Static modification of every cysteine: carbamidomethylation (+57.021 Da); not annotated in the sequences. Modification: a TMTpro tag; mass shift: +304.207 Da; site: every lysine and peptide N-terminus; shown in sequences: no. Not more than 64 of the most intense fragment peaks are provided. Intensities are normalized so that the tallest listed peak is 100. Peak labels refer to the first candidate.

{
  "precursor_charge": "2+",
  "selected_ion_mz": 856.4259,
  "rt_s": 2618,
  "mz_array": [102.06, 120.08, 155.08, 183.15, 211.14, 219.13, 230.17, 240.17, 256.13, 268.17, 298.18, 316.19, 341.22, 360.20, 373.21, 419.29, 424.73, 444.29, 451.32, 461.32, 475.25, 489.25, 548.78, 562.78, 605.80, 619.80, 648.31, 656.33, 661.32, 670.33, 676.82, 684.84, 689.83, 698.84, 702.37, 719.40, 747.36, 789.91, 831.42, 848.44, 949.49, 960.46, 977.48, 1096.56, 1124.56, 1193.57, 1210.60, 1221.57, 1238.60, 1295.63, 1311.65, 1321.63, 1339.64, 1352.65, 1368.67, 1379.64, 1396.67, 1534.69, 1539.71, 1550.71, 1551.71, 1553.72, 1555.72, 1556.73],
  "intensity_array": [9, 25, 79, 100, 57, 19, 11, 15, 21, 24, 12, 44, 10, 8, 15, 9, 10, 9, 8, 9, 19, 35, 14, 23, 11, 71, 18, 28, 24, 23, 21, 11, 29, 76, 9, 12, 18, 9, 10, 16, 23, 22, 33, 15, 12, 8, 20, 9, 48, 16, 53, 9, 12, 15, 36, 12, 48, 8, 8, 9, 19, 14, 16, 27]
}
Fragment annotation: 219.13 = y2; 316.19 = y3; 373.21 = y4; 461.32 = b1; 719.40 = b3; 848.44 = b4; 977.48 = b5; 1124.56 = b6; 562.78 = b6++; 1238.60 = b7; 619.80 = b7++; 1339.64 = b8; 670.33 = b8++; 1396.67 = b9; 698.84 = b9++; 747.36 = b10++; 298.18 = y3-H2O; 702.37 = b3-NH3; 831.42 = b4-NH3; 960.46 = b5-NH3; 1221.57 = b7-NH3; 1321.63 = b8-H2O; 661.32 = b8-H2O++; 1379.64 = b9-NH3; 689.83 = b9-H2O++; 949.49 = a5; 1096.56 = a6; 1210.60 = a7; 1311.65 = a8; 1368.67 = a9; 155.08 = int. GP; 183.15 = int. PL-CO; 211.14 = int. PL; 256.13 = int. TGP; 268.17 = int. GPL; 102.06 = imm(E); 120.08 = imm(F)
Candidates, best first: {"REEEEFNTGPLS": "99%"}
Formula: C67[13C]7H115N17[15N]2O27; Error: -0.8 ppm; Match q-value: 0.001; Protein's organism: Homo sapiens; Precursor neutral mass: 1710.837 Da; Residues the ladder does not order: L11-S12

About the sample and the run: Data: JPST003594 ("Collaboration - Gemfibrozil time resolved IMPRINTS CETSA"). Sampled organism(s): Homo sapiens. Sample conditions: strain: PC3; fraction: 17. Proteolysis: trypsin. Acquired on Q Exactive with HCD.